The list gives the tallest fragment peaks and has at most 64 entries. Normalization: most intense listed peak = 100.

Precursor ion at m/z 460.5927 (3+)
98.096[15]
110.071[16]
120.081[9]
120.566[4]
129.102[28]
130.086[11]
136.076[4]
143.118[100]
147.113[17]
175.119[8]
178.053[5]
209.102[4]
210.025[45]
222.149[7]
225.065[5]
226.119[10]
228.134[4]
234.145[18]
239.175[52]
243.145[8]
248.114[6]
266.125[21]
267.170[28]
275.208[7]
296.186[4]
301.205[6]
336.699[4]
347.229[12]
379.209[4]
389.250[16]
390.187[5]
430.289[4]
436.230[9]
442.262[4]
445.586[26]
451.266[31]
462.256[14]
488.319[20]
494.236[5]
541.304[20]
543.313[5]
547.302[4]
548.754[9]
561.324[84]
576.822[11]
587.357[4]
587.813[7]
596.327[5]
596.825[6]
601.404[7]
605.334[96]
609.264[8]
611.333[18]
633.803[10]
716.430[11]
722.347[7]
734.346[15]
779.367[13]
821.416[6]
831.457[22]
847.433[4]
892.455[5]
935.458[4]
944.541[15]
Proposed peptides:
- [Carbamidomethyl]-IGAHIDDIVNKK	85%
- anything else	15%
Modifications: carbamidomethylation on the N-terminus
Intensity explained: 49%
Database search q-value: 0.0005
Protein match: Condensin complex subunit dpy-26 (dpy-26, G5EGE9)
Taxon: Caenorhabditis elegans
Residues whose order the peaks leave open: none
Peak assignments: H immonium = 110.071, y1-H2O = 129.102, y1-NH3 = 130.086, a1 = 143.118, y1 = 147.113, int. AH = 209.102, b2 = 228.134, int. NK = 243.145, int. GAH = 266.125, y2 = 275.208, y5++ = 301.205, int. GAHI = 379.209, y3 = 389.250, b7++ = 390.187, b4 = 436.230, y4 = 488.319, y9++ = 541.304, y10++ = 576.822, y11-H2O++ = 596.327, y11-NH3++ = 596.825, y5 = 601.404, y11++ = 605.334, y6 = 716.430, b7 = 779.367, y7 = 831.457, b8 = 892.455, y8 = 944.541

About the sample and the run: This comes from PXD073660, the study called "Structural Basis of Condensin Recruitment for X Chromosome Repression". Sample species: Caenorhabditis elegans. Experimental condition: treatment: BS3 cross-linking; dose: 0.5 mM BS3; extract: in-gel trypsin digest of cross-linked bands. The protease here was trypsin. Acquisition was done on Orbitrap Ascend.